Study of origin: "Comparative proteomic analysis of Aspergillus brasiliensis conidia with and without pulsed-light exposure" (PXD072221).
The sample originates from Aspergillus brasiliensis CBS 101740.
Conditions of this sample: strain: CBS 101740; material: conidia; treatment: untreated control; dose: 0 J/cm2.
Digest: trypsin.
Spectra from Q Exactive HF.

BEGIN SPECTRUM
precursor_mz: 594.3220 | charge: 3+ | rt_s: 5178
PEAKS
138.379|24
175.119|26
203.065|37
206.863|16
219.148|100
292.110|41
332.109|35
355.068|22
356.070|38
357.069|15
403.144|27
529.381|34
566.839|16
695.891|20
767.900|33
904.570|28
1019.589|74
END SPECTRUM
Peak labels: 175.119 (y(1)), 529.381 (y(4)), 1019.589 (y(8)), 566.839 (y(9)(2+)), 219.148 (a(2)), 203.065 (int SD), 332.109 (int SDE), 403.144 (int SDEA)
Matches:
- FVSDEAIDFLDKLLR (0.90)
Modified residues: none; Molecular formula: C82H129N19O25; Monoisotopic mass: 1779.9407 Da; Intensity explained: 60%; Cleavages seen: 4 of 14; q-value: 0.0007; Observed mass: 1779.944 Da; Residues whose order the peaks leave open: F1-A6, D8-D11, K12-L14